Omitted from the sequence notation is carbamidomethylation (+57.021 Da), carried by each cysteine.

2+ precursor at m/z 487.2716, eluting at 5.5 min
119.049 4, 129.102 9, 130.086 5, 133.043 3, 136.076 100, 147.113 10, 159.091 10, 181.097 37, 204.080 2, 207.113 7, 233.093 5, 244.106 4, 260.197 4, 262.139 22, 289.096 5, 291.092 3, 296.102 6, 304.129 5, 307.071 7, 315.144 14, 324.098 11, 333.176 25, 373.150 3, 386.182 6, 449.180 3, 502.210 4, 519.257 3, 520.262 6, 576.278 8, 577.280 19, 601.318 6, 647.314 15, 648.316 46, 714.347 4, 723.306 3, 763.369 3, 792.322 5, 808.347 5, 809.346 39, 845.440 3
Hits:
1. KPFPEDLK [strong]
PTMs: none
Elemental formula: C46H72N10O13
Monoisotopic mass: 972.5280 Da
Precursor mass error: +0.6 ppm
Share of listed intensity explained: 9%
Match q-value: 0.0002
Observed mass: 972.529 Da
Order not shown by the fragments: P2-F3, P4-D6
Peak labels: y1-H2O 129.102 | y1-NH3 130.086 | y1 147.113 | y2 260.197 | y5 601.318 | b6 714.347 | y7 845.440

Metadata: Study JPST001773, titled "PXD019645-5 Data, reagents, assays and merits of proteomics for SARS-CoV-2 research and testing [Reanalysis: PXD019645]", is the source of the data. Enzyme used for proteolysis: trypsin. Data acquired on Orbitrap Fusion Lumos.